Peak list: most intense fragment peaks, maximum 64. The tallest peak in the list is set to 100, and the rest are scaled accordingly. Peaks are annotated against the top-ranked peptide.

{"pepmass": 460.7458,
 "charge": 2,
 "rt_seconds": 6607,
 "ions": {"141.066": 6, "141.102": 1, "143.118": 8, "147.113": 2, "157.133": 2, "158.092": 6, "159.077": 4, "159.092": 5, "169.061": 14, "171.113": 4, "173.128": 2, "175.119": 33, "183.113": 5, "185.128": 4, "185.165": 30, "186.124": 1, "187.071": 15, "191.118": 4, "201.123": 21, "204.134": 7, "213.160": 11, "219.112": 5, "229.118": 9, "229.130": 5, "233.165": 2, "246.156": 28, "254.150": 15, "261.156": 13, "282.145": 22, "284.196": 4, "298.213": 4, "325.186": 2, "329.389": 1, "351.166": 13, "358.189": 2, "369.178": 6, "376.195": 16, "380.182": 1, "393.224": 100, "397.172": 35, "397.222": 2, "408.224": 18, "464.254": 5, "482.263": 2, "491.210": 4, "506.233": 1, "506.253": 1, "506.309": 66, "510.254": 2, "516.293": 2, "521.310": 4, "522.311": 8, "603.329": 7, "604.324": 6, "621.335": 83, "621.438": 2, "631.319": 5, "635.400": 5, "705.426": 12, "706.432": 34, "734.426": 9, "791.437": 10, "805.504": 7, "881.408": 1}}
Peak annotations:
y1 +R 175.12
y2 +A 246.16
y3 +F 393.22
y4 +I 506.31
y5 +D 621.34
y6 +L 734.43
y7 +G 791.44
b2 +EG 187.07
y1-NH3 158.09
y2-NH3 229.13
y3-NH3 376.20
y5-H2O 603.33
b2-H2O 169.06
b3-H2O 282.15
b4-H2O 397.17
b5-H2O 510.25
a2 159.08
int GL-CO 143.12
int GL 171.11
int FA-CO 191.12
int LD-CO 201.12
int FA 219.11
int LD 229.12
Top hit: EGLDIFAR
How sure: medium
Next best: EGLDLFAR (very low)
The sequence fits with Ile and with Leu.
Probably co-isolated: IVALIFGGK [z=2] - y1 147.11, y2 204.13, b2 213.16, y3 261.16, b3 284.20, y4 408.22, y5 521.31, y7 705.43

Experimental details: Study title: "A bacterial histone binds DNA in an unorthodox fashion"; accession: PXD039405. Digestion enzyme: trypsin. Fragmentation type: HCD.